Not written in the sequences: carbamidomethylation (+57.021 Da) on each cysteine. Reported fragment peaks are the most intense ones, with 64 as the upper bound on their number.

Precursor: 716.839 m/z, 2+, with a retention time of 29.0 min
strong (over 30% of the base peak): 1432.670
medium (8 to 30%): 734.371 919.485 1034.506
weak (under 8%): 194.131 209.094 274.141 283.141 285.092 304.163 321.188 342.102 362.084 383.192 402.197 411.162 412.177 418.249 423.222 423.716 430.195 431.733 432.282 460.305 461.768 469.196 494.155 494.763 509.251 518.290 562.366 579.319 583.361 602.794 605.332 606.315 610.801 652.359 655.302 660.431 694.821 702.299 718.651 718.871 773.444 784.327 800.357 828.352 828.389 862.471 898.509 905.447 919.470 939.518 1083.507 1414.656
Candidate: (-17.03)-QTWDGKESTIER
Probability: 99%
Mods: cyclisation to pyroglutamate on the N-terminus
Formula: C61H93N17O23
Calculated monoisotopic mass: 1431.6630 Da
Bonds covered: 8 of 11
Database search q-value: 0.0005
Stretches of unproven order: Q1-T2, T9-I10, E11-R12
Fragment ions:
- 304.163: y2
- 402.197: int. GKES
- 423.222: y7-NH3 2+
- 430.195: int. DGKE
- 431.733: y7 2+
- 509.251: y9-NH3 2+
- 518.290: y4
- 605.332: y5
- 610.801: y10 2+
- 734.371: y6
- 800.357: a7
- 828.352: b7
- 862.471: y7
- 919.485: y8
- 1034.506: y9
- 1432.670: precursor

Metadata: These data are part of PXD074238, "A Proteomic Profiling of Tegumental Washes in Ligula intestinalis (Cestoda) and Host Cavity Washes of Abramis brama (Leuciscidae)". Sample conditions: extract: PBS wash with protease inhibitors. The digest was prepared with trypsin. Tandem mass spectra were obtained on timsTOF Pro.